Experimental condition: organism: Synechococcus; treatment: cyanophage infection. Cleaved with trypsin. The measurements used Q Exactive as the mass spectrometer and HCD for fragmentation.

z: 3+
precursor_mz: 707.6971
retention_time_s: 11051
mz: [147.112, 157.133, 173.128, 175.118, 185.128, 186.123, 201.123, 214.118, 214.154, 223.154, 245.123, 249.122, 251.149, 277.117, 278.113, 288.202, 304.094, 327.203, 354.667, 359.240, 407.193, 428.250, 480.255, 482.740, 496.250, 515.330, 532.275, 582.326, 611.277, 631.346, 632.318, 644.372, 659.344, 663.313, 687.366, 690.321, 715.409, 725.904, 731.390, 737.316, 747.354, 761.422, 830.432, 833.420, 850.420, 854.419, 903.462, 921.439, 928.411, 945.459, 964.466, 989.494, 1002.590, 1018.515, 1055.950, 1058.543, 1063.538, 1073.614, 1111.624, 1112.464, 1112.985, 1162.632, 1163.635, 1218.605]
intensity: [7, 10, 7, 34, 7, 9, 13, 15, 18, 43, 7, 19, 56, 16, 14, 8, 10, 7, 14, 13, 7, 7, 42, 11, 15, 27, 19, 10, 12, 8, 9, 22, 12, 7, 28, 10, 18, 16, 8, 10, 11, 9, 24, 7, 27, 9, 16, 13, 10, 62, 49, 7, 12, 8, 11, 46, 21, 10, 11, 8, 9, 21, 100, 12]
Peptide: K[Carbamidomethyl]EISTAYNVLDDEAGVALR (prob. 0.80); else [Carbamidomethyl]-KEISTAYNVLDDEAGVALR (prob. 0.05); else none of these (prob. 0.15)
Matched peaks (top candidate): 175.118 [y_1 +R]; 288.202 [y_2 +L]; 359.240 [y_3 +A]; 515.330 [y_5 +GV]; 715.409 [y_7 +EA]; 830.432 [y_8 +D]; 945.459 [y_9 +D]; 1058.543 [y_10 +L]; 428.250 [b_3 +K[Carbamidomethyl]EI]; 687.366 [b_6 +STA]; 850.420 [b_7 +Y]; 964.466 [b_8 +N]; 482.740 [b_8^2+]; 1063.538 [b_9 +V]; 532.275 [b_9^2+]; 327.203 [internal-NVL]